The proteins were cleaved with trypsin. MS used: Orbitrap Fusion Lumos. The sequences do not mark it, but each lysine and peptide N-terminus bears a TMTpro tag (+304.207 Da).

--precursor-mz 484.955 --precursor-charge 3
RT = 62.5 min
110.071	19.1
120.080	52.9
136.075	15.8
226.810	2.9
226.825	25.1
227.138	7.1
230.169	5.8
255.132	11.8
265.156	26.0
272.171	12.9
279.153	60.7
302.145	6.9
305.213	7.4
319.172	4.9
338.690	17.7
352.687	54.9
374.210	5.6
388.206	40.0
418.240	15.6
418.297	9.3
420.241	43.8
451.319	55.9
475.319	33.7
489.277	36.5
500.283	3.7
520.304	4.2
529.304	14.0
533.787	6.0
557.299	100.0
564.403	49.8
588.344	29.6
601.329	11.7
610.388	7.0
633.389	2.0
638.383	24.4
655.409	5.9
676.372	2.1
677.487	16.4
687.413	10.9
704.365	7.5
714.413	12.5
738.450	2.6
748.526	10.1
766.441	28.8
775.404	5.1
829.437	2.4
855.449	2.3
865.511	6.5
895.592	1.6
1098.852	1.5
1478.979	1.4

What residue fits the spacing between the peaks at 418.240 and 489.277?
It works out to 71.037, which fits alanine (A) (residue mass 71.037).

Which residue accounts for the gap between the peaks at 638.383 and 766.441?
The spacing of 128.058 matches glutamine (Q), whose residue mass is 128.059.

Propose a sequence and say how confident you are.
LGYQVVAVSGR
Conf.: 99%

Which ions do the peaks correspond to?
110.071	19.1 [n/a]
120.080	52.9 [n/a]
136.075	15.8 [imm. Y]
226.810	2.9 [n/a]
226.825	25.1 [n/a]
227.138	7.1 [n/a]
230.169	5.8 [n/a]
255.132	11.8 [n/a]
265.156	26.0 [n/a]
272.171	12.9 [n/a]
279.153	60.7 [n/a]
302.145	6.9 [y3-NH3]
305.213	7.4 [intact tag]
319.172	4.9 [y3]
338.690	17.7 [n/a]
352.687	54.9 [n/a]
374.210	5.6 [n/a]
388.206	40.0 [n/a]
418.240	15.6 [y4]
418.297	9.3 [b1]
420.241	43.8 [n/a]
451.319	55.9 [n/a]
475.319	33.7 [b2]
489.277	36.5 [y5]
500.283	3.7 [n/a]
520.304	4.2 [n/a]
529.304	14.0 [n/a]
533.787	6.0 [n/a]
557.299	100.0 [n/a]
564.403	49.8 [n/a]
588.344	29.6 [y6]
601.329	11.7 [n/a]
610.388	7.0 [a3]
633.389	2.0 [n/a]
638.383	24.4 [b3]
655.409	5.9 [n/a]
676.372	2.1 [n/a]
677.487	16.4 [n/a]
687.413	10.9 [y7]
704.365	7.5 [n/a]
714.413	12.5 [n/a]
738.450	2.6 [a4]
748.526	10.1 [n/a]
766.441	28.8 [b4]
775.404	5.1 [n/a]
829.437	2.4 [n/a]
855.449	2.3 [n/a]
865.511	6.5 [b5]
895.592	1.6 [n/a]
1098.852	1.5 [n/a]
1478.979	1.4 [n/a]
Another precursor seems to contribute: DHFAILK/3 at m/z 484.63, with 451.32 (y1) | 557.30 (b2) | 564.40 (y2) | 677.49 (y3) | 704.37 (b3) | 748.53 (y4) | 775.40 (b4) | 895.59 (y5)